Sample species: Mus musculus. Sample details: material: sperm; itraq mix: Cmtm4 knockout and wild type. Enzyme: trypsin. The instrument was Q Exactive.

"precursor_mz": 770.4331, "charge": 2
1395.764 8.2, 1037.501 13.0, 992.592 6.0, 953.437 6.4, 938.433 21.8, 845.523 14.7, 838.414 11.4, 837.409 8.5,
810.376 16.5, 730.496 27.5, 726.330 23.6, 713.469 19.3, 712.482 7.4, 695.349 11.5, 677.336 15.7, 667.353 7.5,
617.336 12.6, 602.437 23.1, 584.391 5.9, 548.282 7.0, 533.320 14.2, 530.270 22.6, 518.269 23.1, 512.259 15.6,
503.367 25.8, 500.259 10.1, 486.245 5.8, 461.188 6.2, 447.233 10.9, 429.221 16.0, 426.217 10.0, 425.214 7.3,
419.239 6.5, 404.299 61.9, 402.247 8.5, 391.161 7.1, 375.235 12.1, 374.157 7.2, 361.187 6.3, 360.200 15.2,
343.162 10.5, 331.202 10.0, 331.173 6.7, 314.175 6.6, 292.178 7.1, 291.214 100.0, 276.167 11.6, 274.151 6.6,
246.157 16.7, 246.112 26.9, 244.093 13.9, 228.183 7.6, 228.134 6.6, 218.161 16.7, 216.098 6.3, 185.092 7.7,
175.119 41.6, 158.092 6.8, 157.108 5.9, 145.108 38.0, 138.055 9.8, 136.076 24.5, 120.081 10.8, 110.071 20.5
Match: (itraq4)-TNSTFN(deam)QVVLK(itraq4)
Match probability: 99%
Lower-ranked matches: none found
Error: -2.0 ppm; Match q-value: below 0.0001; Protein match: Large ribosomal subunit protein eL18 (Rpl18, P35980); Protein positions: 39-49; Species: Mus musculus; Measured neutral mass: 1538.852 Da; Residues the ladder does not order: none
Interpreted peaks:
1395.764 8.2 ?, 1037.501 13.0 b8, 992.592 6.0 y7, 953.437 6.4 ?, 938.433 21.8 b7, 845.523 14.7 y6, 838.414 11.4 ?, 837.409 8.5 ?,
810.376 16.5 b6, 730.496 27.5 y5, 726.330 23.6 ?, 713.469 19.3 y5-17, 712.482 7.4 ?, 695.349 11.5 b5, 677.336 15.7 b5-18, 667.353 7.5 a5,
617.336 12.6 ?, 602.437 23.1 y4, 584.391 5.9 ?, 548.282 7.0 b4, 533.320 14.2 ?, 530.270 22.6 b4-18, 518.269 23.1 ?, 512.259 15.6 ?,
503.367 25.8 y3, 500.259 10.1 ?, 486.245 5.8 ?, 461.188 6.2 ?, 447.233 10.9 b3, 429.221 16.0 b3-18, 426.217 10.0 ?, 425.214 7.3 ?,
419.239 6.5 a3, 404.299 61.9 y2, 402.247 8.5 ?, 391.161 7.1 internal FN(deam)Q, 375.235 12.1 ?, 374.157 7.2 ?, 361.187 6.3 ?, 360.200 15.2 b2,
343.162 10.5 internal N(deam)QV, 331.202 10.0 ?, 331.173 6.7 ?, 314.175 6.6 ?, 292.178 7.1 ?, 291.214 100.0 y1, 276.167 11.6 ?, 274.151 6.6 ?,
246.157 16.7 b1, 246.112 26.9 ?, 244.093 13.9 internal N(deam)Q, 228.183 7.6 ?, 228.134 6.6 internal QV, 218.161 16.7 a1, 216.098 6.3 internal N(deam)Q-28, 185.092 7.7 ?,
175.119 41.6 ?, 158.092 6.8 ?, 157.108 5.9 ?, 145.108 38.0 cleaved tag, 138.055 9.8 ?, 136.076 24.5 ?, 120.081 10.8 Imm-F, 110.071 20.5 ?